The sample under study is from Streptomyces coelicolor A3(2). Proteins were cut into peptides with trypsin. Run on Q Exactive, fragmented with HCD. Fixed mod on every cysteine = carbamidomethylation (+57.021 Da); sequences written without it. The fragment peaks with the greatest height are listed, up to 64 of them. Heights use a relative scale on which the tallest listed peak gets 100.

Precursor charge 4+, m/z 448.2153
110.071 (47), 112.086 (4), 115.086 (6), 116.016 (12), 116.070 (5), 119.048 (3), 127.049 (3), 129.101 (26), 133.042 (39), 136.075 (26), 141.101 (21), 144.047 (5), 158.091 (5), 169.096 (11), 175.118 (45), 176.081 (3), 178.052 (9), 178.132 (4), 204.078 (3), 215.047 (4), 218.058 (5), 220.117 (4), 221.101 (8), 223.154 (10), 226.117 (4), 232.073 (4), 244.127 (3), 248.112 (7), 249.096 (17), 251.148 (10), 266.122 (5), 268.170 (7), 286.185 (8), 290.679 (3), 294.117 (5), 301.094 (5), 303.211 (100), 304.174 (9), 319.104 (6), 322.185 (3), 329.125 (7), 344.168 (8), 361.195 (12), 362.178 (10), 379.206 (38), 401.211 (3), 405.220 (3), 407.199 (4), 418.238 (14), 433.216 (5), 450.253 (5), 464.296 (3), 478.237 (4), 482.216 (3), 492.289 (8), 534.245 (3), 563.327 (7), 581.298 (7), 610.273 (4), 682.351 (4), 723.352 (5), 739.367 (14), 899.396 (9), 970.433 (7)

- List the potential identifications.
  1. LQHIACPACGTYN[Deamidated]KR | 99%

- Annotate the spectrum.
  110.071  H immonium
112.086  R-NH3 immonium
133.042  C(cam) immonium
136.075  Y immonium
141.101  internal PA-CO
158.091  y1-NH3
169.096  internal PA
175.118  y1
204.078  internal AC-CO
218.058  internal CG
223.154  internal HI-CO
232.073  internal AC
244.127  internal N[Deamidated]K
251.148  internal HI
266.122  internal QH
286.185  y2-NH3
301.094  internal CGT-H2O
303.211  y2
319.104  internal CGT
322.185  internal HIA
329.125  internal ACP
361.195  b3-H2O
362.178  b6^2
379.206  b3
401.211  y3-NH3
418.238  y3
464.296  a4
482.216  internal HIAC
492.289  b4
534.245  y9^2
563.327  b5
581.298  y4
682.351  y5
723.352  b6
739.367  y6
899.396  y7
970.433  y8

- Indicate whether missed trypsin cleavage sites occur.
  The chain stayed uncut after K14, which makes 1.

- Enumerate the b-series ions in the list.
  b3, b4, b5 and b6.